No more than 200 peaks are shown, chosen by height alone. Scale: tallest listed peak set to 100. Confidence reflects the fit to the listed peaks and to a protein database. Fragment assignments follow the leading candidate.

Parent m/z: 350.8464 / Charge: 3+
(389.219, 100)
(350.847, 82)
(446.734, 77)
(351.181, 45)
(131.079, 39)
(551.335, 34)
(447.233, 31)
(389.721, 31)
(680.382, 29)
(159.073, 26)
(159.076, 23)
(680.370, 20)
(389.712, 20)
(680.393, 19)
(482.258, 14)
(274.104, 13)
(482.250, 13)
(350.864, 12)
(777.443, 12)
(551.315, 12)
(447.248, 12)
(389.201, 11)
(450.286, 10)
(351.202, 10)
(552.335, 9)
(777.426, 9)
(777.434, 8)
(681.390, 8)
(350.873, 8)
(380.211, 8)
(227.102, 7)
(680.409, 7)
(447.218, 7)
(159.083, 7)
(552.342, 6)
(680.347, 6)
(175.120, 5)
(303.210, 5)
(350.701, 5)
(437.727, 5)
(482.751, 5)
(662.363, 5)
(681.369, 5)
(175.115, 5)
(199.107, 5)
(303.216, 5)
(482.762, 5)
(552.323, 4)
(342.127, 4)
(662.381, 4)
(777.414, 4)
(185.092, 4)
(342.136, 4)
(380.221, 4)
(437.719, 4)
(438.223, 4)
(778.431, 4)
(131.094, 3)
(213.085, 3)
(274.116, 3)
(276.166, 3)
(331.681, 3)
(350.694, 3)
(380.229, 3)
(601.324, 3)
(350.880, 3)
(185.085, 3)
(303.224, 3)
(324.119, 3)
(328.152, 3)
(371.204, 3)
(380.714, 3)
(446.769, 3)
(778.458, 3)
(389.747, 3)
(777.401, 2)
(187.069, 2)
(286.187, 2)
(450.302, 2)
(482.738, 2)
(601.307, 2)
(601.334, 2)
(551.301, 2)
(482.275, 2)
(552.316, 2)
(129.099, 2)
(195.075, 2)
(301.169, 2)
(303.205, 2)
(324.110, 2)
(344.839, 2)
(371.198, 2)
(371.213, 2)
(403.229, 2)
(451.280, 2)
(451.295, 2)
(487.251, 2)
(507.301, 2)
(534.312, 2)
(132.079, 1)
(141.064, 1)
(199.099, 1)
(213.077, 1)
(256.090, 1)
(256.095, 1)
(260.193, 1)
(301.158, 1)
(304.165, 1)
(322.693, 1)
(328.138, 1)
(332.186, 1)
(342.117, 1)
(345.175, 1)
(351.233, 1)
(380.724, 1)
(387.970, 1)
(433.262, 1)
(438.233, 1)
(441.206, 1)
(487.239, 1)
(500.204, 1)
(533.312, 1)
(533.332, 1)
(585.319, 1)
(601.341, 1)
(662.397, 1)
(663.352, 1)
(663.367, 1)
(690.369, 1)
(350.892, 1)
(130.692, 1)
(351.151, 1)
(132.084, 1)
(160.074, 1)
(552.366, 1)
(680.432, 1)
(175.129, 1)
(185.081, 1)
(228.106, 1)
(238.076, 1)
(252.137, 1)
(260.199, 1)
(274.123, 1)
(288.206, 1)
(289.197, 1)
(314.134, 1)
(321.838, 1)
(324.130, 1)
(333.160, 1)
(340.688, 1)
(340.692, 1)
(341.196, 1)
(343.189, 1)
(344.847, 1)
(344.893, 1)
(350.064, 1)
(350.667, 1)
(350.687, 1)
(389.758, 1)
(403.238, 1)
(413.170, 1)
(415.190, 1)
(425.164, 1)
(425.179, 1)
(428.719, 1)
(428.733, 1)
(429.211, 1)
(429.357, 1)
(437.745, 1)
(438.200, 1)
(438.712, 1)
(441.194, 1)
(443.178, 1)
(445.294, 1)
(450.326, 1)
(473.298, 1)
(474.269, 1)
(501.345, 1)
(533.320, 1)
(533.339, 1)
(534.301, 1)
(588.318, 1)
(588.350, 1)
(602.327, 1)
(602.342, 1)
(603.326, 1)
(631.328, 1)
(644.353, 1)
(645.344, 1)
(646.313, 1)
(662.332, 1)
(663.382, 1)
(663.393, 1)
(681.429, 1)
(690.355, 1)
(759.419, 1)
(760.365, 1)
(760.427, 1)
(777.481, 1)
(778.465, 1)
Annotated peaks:
175.120  y1 +R
303.216  y2 +K
450.286  y3 +F
551.335  y4 +T
276.166  y4++
680.370  y5 +E
340.692  y5++
777.426  y6 +P
389.219  y6++
446.734  y7++ +D
482.250  y8++ +A
321.838  y8+++
159.076  b2 +SA
274.104  b3 +D
500.204  b5 +PE
438.712  b8++ +TFK
286.187  y2-NH3
433.262  y3-NH3
533.312  y4-H2O
534.312  y4-NH3
662.363  y5-H2O
663.352  y5-NH3
331.681  y5-H2O++
759.419  y6-H2O
380.211  y6-H2O++
437.727  y7-H2O++
141.064  b2-H2O
256.095  b3-H2O
131.079  a2
344.839  p-H2O+++
350.847  p+++
227.102  internal PE
328.152  internal PET
413.170  internal ADPE
443.178  internal DPET
132.084  a2 13C
228.106  internal PE 13C
332.186  y5-H2O++ 13C
345.175  p-H2O+++ 13C
380.714  y6-H2O++ 13C
389.721  y6++ 13C
447.233  y7++ 13C
552.335  y4 13C
Proposed sequence: SADPETFKR
Est. probability: 99%
Chemical formula: C45H71N13O16 | Calculated mass: 1049.5142 Da | Precursor error: +3.0 ppm | Explained intensity: 51% | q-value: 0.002 | Neutral mass: 1049.517 Da | Termini: one end was not made by the enzyme | Order not fixed by the main ion series: none

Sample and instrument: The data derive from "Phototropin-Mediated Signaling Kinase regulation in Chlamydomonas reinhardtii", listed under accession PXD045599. The biological material was derived from Chlamydomonas reinhardtii. The sample was digested using trypsin. Spectra were acquired on TripleTOF 5600.